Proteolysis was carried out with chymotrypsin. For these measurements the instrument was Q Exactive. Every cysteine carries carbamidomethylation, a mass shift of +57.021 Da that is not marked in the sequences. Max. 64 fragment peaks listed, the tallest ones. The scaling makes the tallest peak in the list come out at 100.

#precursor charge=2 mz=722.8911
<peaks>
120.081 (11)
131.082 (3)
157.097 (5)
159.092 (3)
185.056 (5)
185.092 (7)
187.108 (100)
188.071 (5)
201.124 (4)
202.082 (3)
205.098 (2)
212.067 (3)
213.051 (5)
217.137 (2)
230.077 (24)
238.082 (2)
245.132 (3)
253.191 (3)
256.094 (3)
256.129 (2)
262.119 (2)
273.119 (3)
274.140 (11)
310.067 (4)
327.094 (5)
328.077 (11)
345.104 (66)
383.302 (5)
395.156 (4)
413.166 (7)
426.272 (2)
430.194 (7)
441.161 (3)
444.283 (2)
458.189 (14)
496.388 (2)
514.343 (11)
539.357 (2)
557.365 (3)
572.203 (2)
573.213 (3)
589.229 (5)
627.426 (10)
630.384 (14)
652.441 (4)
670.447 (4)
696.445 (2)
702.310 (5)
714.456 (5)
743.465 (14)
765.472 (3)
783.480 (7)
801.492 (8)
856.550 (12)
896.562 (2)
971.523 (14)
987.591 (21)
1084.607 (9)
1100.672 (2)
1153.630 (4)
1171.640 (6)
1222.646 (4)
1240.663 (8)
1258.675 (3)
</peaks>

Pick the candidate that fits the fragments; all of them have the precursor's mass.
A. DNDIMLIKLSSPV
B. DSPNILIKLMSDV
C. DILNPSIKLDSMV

Answer: A
Matched b and y ions by option: 10 for A, 0 for B and 0 for C.

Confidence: 98%
Fragment matches: 345.104 -> b(3), 230.077 -> b(2), 987.591 -> y(9), 630.384 -> y(6), 743.465 -> y(7), 458.189 -> b(4), 856.550 -> y(8), 328.077 -> b(3)-NH3, 430.194 -> a(4), 589.229 -> b(5), 702.310 -> b(6), 213.051 -> b(2)-NH3, 327.094 -> b(3)-H2O, 212.067 -> b(2)-H2O, 202.082 -> a(2), 441.161 -> b(4)-NH3, 1100.672 -> y(10), 572.203 -> b(5)-NH3